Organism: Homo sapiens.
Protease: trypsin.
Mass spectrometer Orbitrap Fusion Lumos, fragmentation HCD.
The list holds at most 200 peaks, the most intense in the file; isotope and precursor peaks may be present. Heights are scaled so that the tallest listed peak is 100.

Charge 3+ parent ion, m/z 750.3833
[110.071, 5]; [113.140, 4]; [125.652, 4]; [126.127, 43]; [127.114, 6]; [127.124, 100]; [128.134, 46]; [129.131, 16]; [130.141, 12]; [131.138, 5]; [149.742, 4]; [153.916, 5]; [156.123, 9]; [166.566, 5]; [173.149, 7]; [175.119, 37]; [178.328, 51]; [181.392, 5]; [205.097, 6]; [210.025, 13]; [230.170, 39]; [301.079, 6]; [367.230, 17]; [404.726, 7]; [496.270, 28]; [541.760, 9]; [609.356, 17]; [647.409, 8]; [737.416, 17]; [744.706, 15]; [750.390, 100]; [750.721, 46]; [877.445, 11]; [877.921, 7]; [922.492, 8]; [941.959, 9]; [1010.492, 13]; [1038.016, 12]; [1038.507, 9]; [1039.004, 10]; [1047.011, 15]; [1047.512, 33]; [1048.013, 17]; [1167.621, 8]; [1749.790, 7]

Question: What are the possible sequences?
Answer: [TMT6plex]-HELQANC[Carbamidomethyl]YEEVK[TMT6plex]DR
Chance of being right: 99%

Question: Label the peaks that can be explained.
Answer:
- imm(H), 110.071
- reporter, 126.127
- reporter, 127.124
- reporter, 128.134
- reporter, 129.131
- reporter, 130.141
- reporter, 131.138
- y1+, 175.119
- cleaved tag, 230.170
- b1+, 367.230
- b5++, 404.726
- b2+, 496.270
- b7++, 541.760
- b3+, 609.356
- y3+, 647.409
- b4+, 737.416
- p-NH3+++, 744.706
- y12++, 877.445
- b6+, 922.492
- y13++, 941.959
- b13++, 1038.016
- y7+, 1167.621

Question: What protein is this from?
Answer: Cofilin-1 (CFL1, P23528), residues 133 to 146.

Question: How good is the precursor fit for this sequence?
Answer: The m/z calculates to 750.3843, so the error is -1.4 ppm.